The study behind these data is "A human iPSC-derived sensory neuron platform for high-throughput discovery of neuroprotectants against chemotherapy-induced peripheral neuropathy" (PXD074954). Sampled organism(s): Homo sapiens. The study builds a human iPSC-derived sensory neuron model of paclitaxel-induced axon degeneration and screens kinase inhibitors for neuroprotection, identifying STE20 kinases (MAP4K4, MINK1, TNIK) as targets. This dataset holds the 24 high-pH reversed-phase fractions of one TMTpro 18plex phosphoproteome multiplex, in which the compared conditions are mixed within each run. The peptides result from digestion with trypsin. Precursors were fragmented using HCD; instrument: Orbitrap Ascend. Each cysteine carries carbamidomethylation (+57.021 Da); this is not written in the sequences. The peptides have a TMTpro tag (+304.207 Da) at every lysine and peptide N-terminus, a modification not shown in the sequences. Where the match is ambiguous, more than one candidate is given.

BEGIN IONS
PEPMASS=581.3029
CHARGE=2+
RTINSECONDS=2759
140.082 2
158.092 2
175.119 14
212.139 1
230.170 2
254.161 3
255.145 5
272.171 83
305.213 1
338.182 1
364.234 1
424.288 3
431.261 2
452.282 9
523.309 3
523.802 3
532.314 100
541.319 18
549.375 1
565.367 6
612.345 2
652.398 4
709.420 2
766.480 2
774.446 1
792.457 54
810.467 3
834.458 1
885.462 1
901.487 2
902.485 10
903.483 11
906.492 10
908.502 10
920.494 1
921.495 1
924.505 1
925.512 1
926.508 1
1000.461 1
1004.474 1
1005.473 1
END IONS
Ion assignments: 175.119 = y1, 272.171 = y2, 452.282 = b1, 565.367 = b2, 652.398 = b3, 709.420 = b4, 158.092 = y1-NH3, 254.161 = y2-H2O, 255.145 = y2-NH3, 612.345 = y6-H3PO4, 792.457 = b5-H3PO4, 424.288 = a1, 532.314 = parent-H3PO4^2, 305.213 = whole tag
Matches: {"FISGT[+79.9663]PR": "very high"}
PTMs: phosphorylation on T5
Theoretical neutral mass: 1160.5916 Da
Precursor error: -0.3 ppm
Cleavages seen: 6 of 6
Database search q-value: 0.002
Protein: DDB1- and CUL4-associated factor 1 (DCAF1, Q9Y4B6)
Location: 702-708
Taxon: Homo sapiens
Observed mass: 1160.591 Da